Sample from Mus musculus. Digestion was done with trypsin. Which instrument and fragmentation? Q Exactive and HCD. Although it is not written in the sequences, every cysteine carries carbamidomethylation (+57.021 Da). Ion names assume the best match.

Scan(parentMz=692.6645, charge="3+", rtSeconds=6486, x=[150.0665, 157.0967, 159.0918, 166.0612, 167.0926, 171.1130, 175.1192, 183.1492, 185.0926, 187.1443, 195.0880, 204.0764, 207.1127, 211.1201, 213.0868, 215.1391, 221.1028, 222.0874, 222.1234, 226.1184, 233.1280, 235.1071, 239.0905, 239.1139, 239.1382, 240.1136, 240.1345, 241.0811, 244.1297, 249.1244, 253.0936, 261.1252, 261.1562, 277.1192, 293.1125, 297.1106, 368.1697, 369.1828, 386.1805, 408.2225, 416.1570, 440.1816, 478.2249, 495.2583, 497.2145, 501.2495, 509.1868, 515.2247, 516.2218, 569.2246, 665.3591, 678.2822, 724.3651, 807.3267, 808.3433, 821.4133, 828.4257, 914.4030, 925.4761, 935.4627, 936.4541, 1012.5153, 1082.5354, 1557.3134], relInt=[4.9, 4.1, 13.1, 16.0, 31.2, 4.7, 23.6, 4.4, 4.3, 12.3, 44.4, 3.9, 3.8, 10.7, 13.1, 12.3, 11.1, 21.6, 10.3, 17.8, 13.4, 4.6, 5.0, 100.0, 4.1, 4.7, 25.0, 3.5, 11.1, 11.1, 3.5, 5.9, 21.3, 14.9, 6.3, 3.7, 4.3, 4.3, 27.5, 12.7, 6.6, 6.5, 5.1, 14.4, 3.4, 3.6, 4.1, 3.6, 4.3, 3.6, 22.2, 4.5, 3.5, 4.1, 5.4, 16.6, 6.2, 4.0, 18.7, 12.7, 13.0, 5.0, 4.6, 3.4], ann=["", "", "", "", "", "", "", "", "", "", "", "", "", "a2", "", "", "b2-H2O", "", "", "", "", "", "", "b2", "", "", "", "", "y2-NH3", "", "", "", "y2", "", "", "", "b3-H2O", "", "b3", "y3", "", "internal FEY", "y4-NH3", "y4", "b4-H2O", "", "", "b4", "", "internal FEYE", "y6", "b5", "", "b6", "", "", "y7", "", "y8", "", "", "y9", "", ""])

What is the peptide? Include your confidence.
{"THFEYEKESPYGLSFNK": "99%"}

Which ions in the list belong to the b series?
b2, b3, b4, b5 and b6.

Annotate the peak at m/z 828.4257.
Assignment for m/z 828.4257: y7, i.e. the last 7 residues (YGLSFNK), charge 1+.

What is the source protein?
Tight junction protein 1 (Tjp1, P39447), residues 523 to 539.

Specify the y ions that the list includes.
y2, y3, y4, y6, y7, y8 and y9.